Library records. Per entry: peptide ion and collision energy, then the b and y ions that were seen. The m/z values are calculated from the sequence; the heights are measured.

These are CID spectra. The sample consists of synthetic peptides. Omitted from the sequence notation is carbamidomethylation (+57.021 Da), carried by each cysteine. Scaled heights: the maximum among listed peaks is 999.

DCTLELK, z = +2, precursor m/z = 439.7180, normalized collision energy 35
147.113 [64] = y1
251.665 [3] = y4^2
260.197 [221] = y2
276.065 [335] = b2
302.189 [1] = y5^2
377.113 [88] = b3
382.205 [135] = y6^2
389.239 [116] = y3
490.197 [31] = b4
502.324 [209] = y4
603.371 [999] = y5
619.239 [119] = b5
732.323 [115] = b6
763.402 [7] = y6

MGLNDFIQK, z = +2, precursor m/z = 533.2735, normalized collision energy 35
189.069 [177] = b2
268.166 [4] = y4^2
275.171 [151] = y2
302.153 [235] = b3
382.701 [7] = y6^2
388.255 [188] = y3
416.196 [116] = b4
439.243 [217] = y7^2
467.753 [58] = y8^2
535.324 [1] = y4
650.351 [330] = y5
678.292 [60] = b6
764.394 [999] = y6
791.376 [125] = b7
877.478 [325] = y7
919.434 [236] = b8
934.499 [823] = y8

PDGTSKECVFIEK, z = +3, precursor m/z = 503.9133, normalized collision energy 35
147.113 [20] = y1
195.123 [12] = y3^2
213.087 [145] = b2
268.658 [29] = y4^2
270.108 [30] = b3
276.155 [98] = y2
318.192 [26] = y5^2
358.167 [50] = b7^2
371.156 [92] = b4
389.239 [87] = y3
398.207 [23] = y6^2
438.182 [61] = b8^2
458.188 [60] = b5
487.716 [84] = b9^2
526.776 [16] = y8^2
536.308 [150] = y4
561.250 [75] = b10^2
570.292 [161] = y9^2
586.283 [63] = b6
617.792 [77] = b11^2
620.816 [63] = y10^2
635.376 [154] = y5
649.326 [674] = y11^2
682.314 [148] = b12^2
706.840 [999] = y12^2
715.326 [35] = b7
795.407 [76] = y6
875.356 [10] = b8
924.450 [59] = y7
974.425 [16] = b9
1052.544 [2] = y8
1121.493 [13] = b10
1234.577 [4] = b11

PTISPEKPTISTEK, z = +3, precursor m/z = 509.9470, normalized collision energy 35
147.113 [6] = y1
189.105 [3] = y3^2
199.108 [132] = b2
276.155 [4] = y2
289.163 [3] = y5^2
312.192 [42] = b3
377.203 [26] = y3
377.211 [26] = b7^2
388.213 [451] = y7^2
399.224 [106] = b4
425.737 [22] = b8^2
452.261 [72] = y8^2
464.235 [55] = y4
476.261 [12] = b9^2
496.277 [19] = b5
516.782 [8] = y9^2
532.803 [6] = b10^2
565.309 [484] = y10^2
577.319 [59] = y5
608.825 [414] = y11^2
625.319 [205] = b6
665.367 [999] = y12^2
678.367 [60] = y6
691.364 [22] = b13^2
715.891 [664] = y13^2
753.414 [117] = b7
775.420 [491] = y7
903.515 [24] = y8
951.515 [4] = b9
1032.557 [2] = y9
1064.599 [7] = b10
1129.610 [16] = y10
1151.631 [1] = b11
1216.642 [2] = y11

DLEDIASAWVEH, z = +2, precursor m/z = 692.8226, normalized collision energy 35
229.118 [42] = b2
285.119 [37] = y2
358.161 [61] = b3
384.188 [239] = y3
400.190 [1] = y7^2
473.188 [202] = b4
514.246 [1] = y9^2
570.267 [525] = y4
578.767 [93] = y10^2
586.272 [458] = b5
635.309 [9] = y11^2
641.304 [259] = y5
657.309 [431] = b6
728.336 [664] = y6
744.341 [168] = b7
799.373 [999] = y7
815.378 [271] = b8
912.457 [129] = y8
1001.457 [251] = b9
1027.484 [173] = y9
1100.526 [53] = b10
1156.527 [74] = y10
1229.568 [23] = b11

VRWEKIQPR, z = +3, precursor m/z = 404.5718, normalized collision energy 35
175.119 [436] = y1
200.619 [13] = y3^2
256.177 [151] = b2
257.161 [263] = y4^2
272.172 [999] = y2
286.153 [26] = b4^2
321.208 [188] = y5^2
350.200 [56] = b5^2
400.230 [97] = y3
406.742 [11] = b6^2
442.256 [104] = b3
470.772 [85] = b7^2
478.769 [181] = y7^2
513.314 [778] = y4
519.298 [49] = b8^2
556.820 [90] = y8^2
571.299 [598] = b4
641.409 [72] = y5
699.394 [551] = b5
770.452 [6] = y6
812.478 [15] = b6
940.536 [3] = b7
956.531 [1] = y7

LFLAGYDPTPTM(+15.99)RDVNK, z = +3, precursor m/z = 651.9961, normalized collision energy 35
261.156 [134] = y2
261.160 [134] = b2
316.180 [1] = y5^2
360.224 [11] = y3
374.244 [76] = b3
440.221 [2] = y7^2
445.281 [64] = b4
475.251 [3] = y4
488.748 [11] = y8^2
502.302 [19] = b5
539.271 [9] = y9^2
587.798 [103] = y10^2
645.311 [28] = y11^2
665.366 [10] = b6
726.843 [100] = y12^2
755.354 [624] = y13^2
778.388 [1] = y6
780.393 [26] = b7
790.872 [585] = y14^2
847.414 [999] = y15^2
847.416 [999] = b15^2
877.445 [4] = b8
879.435 [4] = y7
904.438 [5] = b16^2
920.949 [51] = y16^2
976.488 [2] = y8
978.493 [3] = b9
1075.546 [2] = b10
1077.536 [2] = y9
1174.589 [7] = y10
1176.594 [1] = b11
1452.679 [1] = y12
1509.700 [1] = y13